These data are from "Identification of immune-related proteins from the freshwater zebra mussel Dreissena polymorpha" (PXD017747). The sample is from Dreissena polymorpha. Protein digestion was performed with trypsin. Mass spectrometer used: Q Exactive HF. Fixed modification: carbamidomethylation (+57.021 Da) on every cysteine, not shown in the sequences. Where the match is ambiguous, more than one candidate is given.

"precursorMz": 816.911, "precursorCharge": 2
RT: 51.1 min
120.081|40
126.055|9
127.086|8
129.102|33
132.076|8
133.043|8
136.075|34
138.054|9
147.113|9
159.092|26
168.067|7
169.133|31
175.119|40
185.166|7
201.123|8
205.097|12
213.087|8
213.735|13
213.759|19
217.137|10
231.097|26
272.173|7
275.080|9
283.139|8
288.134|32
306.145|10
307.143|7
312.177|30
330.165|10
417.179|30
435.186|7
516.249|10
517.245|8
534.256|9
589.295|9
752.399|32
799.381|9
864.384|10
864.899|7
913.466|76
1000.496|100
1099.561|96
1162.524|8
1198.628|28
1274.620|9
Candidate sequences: {"GFTEVVSPNIYNHR": 0.99}
Formula: C73H109N21O22; Monoisotopic mass: 1631.8056 Da; Bonds covered: 8 of 13; Source protein: threonine--tRNA ligase (DPMN_048285, A0A9D4DAY6); Residues: 342-355; Measured neutral mass: 1631.807 Da
Peak identities:
120.081  imm F
136.075  imm Y
175.119  y1
205.097  b2
213.087  internal-TE-H2O
231.097  internal-TE
288.134  b3-H2O
306.145  b3
312.177  y2
330.165  internal-TEV
417.179  b4-H2O
435.186  b4
516.249  b5-H2O
534.256  b5
799.381  y6-NH3
913.466  y7
1000.496  y8
1099.561  y9
1198.628  y10